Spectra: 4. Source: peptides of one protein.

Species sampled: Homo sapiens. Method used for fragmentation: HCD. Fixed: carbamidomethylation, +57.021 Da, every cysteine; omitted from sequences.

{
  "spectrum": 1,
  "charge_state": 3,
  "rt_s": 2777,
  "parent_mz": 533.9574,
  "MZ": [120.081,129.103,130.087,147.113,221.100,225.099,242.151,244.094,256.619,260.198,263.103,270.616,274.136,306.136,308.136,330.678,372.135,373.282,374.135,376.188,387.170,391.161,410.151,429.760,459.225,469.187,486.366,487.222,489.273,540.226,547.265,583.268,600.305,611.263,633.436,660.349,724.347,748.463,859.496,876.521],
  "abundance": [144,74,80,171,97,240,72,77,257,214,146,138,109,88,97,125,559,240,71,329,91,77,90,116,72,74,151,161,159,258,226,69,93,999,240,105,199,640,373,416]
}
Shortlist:
1. SHM[Oxidation]PAALQDFLLLK: very high
Assignments: y1 147.113, y2 260.198, y3 373.282, y4 486.366, y5 633.436, y6 748.463, y7 876.521, b2 225.099, b3 372.135, b4 469.187, b5 540.226, b5++ 270.616, b6 611.263, b6++ 306.136, b7 724.347, y1-H2O 129.103, y1-NH3 130.087, y7-NH3 859.496, y7-H2O++ 429.760, b3-CH4SO 308.136, b6-CH4SO 547.265, b7-CH4SO 660.349, a6 583.268, internal LQ 242.151, internal QD 244.094, internal DF 263.103, internal DFL 376.188, internal M[Oxidation]PAA 387.170, internal QDF 391.161, internal DFLL 489.273, imm(F) 120.081

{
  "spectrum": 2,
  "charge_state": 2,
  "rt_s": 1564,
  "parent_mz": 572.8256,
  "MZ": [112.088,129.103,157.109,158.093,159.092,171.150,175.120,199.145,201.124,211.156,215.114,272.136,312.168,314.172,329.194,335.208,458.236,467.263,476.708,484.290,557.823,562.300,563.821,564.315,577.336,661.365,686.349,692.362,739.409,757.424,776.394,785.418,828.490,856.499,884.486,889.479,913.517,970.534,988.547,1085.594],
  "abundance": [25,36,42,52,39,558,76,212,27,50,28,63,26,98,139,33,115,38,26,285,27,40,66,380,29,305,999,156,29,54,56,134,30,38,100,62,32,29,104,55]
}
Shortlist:
1. RVIN[Deamidated]VSSVGGR: very high
Assignments: y1 175.120, y6 562.300, y7 661.365, y8 776.394, y9 889.479, y10 988.547, b4 484.290, b7 757.424, b8 856.499, b9 913.517, b10 970.534, y1-H2O 157.109, y1-NH3 158.093, y2-NH3 215.114, y3-NH3 272.136, y5-NH3 458.236, b4-NH3 467.263, b7-H2O 739.409, p-H2O++ 563.821, p-NH3++ 564.315, imm(R-NH3) 112.088

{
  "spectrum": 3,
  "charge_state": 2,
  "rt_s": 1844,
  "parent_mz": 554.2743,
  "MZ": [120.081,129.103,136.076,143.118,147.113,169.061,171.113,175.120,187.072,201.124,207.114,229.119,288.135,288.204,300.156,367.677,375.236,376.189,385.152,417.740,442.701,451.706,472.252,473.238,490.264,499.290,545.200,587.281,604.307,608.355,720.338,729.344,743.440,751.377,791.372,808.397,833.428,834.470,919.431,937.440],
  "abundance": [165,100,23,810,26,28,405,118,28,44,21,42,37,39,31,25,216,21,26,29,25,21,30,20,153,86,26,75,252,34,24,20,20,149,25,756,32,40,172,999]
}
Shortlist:
1. AVEGFNDSLR: very high
Assignments: y1 175.120, y2 288.204, y3 375.236, y4 490.264, y5 604.307, y6 751.377, y6++ 376.189, y7 808.397, y8 937.440, b2 171.113, b3 300.156, y4-H2O 472.252, y4-NH3 473.238, y5-NH3 587.281, y6-NH3++ 367.677, y7-NH3 791.372, y8-H2O 919.431, a2 143.118, internal EG-H2O 169.061, internal EG 187.072, internal SL 201.124, internal VE 229.119, imm(F) 120.081

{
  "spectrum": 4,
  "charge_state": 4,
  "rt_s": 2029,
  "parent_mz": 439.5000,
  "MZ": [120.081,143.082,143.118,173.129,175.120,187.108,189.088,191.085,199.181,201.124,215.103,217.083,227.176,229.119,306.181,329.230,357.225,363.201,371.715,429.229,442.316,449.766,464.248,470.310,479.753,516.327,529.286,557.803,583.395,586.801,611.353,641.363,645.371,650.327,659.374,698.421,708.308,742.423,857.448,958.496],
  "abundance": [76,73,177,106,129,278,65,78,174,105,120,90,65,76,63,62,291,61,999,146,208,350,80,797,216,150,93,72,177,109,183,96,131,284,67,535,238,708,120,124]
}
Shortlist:
1. RTVLLDVTDPENVKR: very high
Assignments: y1 175.120, y4 516.327, y5 645.371, y6 742.423, y6++ 371.715, y7 857.448, y7++ 429.229, y8 958.496, y8++ 479.753, y9++ 529.286, y10++ 586.801, b3 357.225, b4 470.310, b5 583.395, b6 698.421, y6-NH3++ 363.201, a3 329.230, a4 442.316, internal TV-CO 173.129, internal DV-CO 187.108, internal TD-CO 189.088, internal LL-CO 199.181, internal TV 201.124, internal DV 215.103, internal TD 217.083, internal LL 227.176, internal LD 229.119

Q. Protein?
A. Dehydrogenase/reductase SDR family member 9 (DHRS9, Q9BPW9).

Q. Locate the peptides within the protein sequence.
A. RTVLLDVTDPENVKR (78-92), RVINVSSVGGR (158-168), AVEGFNDSLR (182-191), SHMPAALQDFLLLK (295-308).

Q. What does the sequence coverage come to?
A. 50 of its 319 residues (16%).